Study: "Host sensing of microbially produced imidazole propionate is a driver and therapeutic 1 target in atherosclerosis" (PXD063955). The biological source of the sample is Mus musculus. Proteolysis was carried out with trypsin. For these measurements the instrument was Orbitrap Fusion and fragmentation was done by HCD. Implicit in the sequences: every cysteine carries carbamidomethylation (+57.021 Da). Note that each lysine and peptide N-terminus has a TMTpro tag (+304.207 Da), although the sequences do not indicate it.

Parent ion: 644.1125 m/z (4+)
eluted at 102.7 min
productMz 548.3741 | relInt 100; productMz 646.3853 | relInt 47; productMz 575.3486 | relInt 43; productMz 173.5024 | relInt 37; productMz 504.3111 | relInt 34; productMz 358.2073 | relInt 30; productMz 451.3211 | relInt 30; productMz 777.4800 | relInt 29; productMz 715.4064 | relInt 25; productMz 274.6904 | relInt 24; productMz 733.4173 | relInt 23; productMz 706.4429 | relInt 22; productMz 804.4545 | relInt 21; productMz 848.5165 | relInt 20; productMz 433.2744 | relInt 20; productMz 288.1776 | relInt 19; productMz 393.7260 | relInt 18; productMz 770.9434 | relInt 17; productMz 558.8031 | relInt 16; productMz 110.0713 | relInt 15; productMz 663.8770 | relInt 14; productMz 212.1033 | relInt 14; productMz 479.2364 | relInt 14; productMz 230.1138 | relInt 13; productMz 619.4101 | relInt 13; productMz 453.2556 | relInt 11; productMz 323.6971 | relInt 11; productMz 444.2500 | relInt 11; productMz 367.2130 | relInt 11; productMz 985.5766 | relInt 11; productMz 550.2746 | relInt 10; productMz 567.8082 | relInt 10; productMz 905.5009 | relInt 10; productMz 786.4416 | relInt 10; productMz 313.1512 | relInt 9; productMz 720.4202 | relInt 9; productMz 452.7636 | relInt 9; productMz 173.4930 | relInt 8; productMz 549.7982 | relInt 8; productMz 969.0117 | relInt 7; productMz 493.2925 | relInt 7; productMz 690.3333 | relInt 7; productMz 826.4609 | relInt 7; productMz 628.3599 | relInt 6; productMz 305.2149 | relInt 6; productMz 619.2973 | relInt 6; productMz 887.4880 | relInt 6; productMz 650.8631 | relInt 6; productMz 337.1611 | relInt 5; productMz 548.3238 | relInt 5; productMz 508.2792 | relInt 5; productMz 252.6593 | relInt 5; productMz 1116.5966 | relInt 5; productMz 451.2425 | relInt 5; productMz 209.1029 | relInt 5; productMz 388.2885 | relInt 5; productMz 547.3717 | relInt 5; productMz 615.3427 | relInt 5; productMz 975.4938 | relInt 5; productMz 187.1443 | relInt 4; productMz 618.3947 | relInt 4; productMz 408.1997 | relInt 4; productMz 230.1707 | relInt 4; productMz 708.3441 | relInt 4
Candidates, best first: {"QAAASATQTIAAAQHAASAPK": 0.99}
Mass error: -0.4 ppm
Protein: Talin-1 (Tln1, P26039)
Residues: 923-943
What each peak is:
productMz 548.3741 | relInt 100 | assignment y2; productMz 646.3853 | relInt 47 | assignment b4; productMz 575.3486 | relInt 43 | assignment b3; productMz 173.5024 | relInt 37 | assignment unassigned; productMz 504.3111 | relInt 34 | assignment b2; productMz 358.2073 | relInt 30 | assignment unassigned; productMz 451.3211 | relInt 30 | assignment y1; productMz 777.4800 | relInt 29 | assignment y5; productMz 715.4064 | relInt 25 | assignment b5-H2O; productMz 274.6904 | relInt 24 | assignment y2^2; productMz 733.4173 | relInt 23 | assignment b5; productMz 706.4429 | relInt 22 | assignment y4; productMz 804.4545 | relInt 21 | assignment b6; productMz 848.5165 | relInt 20 | assignment y6; productMz 433.2744 | relInt 20 | assignment b1; productMz 288.1776 | relInt 19 | assignment unassigned; productMz 393.7260 | relInt 18 | assignment unassigned; productMz 770.9434 | relInt 17 | assignment y13^2; productMz 558.8031 | relInt 16 | assignment unassigned; productMz 110.0713 | relInt 15 | assignment H immonium; productMz 663.8770 | relInt 14 | assignment y11^2; productMz 212.1033 | relInt 14 | assignment int TQ-H2O; productMz 479.2364 | relInt 14 | assignment unassigned; productMz 230.1138 | relInt 13 | assignment int TQ; productMz 619.4101 | relInt 13 | assignment y3; productMz 453.2556 | relInt 11 | assignment unassigned; productMz 323.6971 | relInt 11 | assignment unassigned; productMz 444.2500 | relInt 11 | assignment unassigned; productMz 367.2130 | relInt 11 | assignment unassigned; productMz 985.5766 | relInt 11 | assignment y7; productMz 550.2746 | relInt 10 | assignment unassigned; productMz 567.8082 | relInt 10 | assignment unassigned; productMz 905.5009 | relInt 10 | assignment b7; productMz 786.4416 | relInt 10 | assignment b6-H2O; productMz 313.1512 | relInt 9 | assignment unassigned; productMz 720.4202 | relInt 9 | assignment y12^2; productMz 452.7636 | relInt 9 | assignment unassigned; productMz 173.4930 | relInt 8 | assignment unassigned; productMz 549.7982 | relInt 8 | assignment unassigned; productMz 969.0117 | relInt 7 | assignment b18-H2O^2; productMz 493.2925 | relInt 7 | assignment y7^2; productMz 690.3333 | relInt 7 | assignment unassigned; productMz 826.4609 | relInt 7 | assignment y14-NH3^2; productMz 628.3599 | relInt 6 | assignment y10^2; productMz 305.2149 | relInt 6 | assignment tag ion; productMz 619.2973 | relInt 6 | assignment unassigned; productMz 887.4880 | relInt 6 | assignment b7-H2O; productMz 650.8631 | relInt 6 | assignment unassigned; productMz 337.1611 | relInt 5 | assignment int AQH; productMz 548.3238 | relInt 5 | assignment unassigned; productMz 508.2792 | relInt 5 | assignment unassigned; productMz 252.6593 | relInt 5 | assignment unassigned; productMz 1116.5966 | relInt 5 | assignment b9-H2O; productMz 451.2425 | relInt 5 | assignment unassigned; productMz 209.1029 | relInt 5 | assignment int HA; productMz 388.2885 | relInt 5 | assignment unassigned; productMz 547.3717 | relInt 5 | assignment unassigned; productMz 615.3427 | relInt 5 | assignment unassigned; productMz 975.4938 | relInt 5 | assignment unassigned; productMz 187.1443 | relInt 4 | assignment unassigned; productMz 618.3947 | relInt 4 | assignment a4; productMz 408.1997 | relInt 4 | assignment int AAQH; productMz 230.1707 | relInt 4 | assignment unassigned; productMz 708.3441 | relInt 4 | assignment unassigned